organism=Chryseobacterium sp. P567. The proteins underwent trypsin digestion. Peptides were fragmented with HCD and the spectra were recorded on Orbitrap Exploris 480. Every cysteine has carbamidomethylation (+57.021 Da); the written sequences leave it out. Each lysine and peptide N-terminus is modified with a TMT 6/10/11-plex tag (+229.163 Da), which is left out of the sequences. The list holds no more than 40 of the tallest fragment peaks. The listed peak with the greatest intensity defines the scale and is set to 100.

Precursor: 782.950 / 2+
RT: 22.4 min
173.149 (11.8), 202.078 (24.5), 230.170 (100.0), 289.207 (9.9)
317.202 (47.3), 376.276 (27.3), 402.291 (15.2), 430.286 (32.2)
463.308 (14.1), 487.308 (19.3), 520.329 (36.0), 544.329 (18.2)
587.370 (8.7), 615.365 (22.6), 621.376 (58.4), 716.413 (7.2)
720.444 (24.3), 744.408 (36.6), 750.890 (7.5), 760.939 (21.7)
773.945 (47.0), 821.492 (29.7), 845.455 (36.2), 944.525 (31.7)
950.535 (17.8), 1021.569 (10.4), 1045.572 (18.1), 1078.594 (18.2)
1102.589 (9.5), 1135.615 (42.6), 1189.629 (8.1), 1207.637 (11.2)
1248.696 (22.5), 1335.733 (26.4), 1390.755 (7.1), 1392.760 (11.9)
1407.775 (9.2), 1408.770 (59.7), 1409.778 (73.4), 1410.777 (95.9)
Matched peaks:
230.170  intact tag
621.376  y4
317.202  b1
773.945  precursor-H2O²⁺
1135.615  y10
744.408  b6
845.455  b7
520.329  y3
430.286  b2
944.525  b8
821.492  y6
376.276  y1
720.444  y5
615.365  b5
1248.696  y11
487.308  b3
1078.594  y9
544.329  b4
1045.572  b9
950.535  y7
402.291  a2
463.308  y2
1021.569  y8
289.207  a1
1102.589  b10
587.370  a5
1189.629  b11
716.413  a6
Peptide candidates: {"SLGGAETVTGSK": 0.99}
Formula: C61[13C]8H119N15[15N]2O23 | Theoretical neutral mass: 1563.8874 Da | Matched intensity: 68% | Bond coverage: 11 of 11 | Protein: MBL fold metallo-hydrolase (EU348_21865, A0A411DTL2) | Order not fixed by the main ion series: none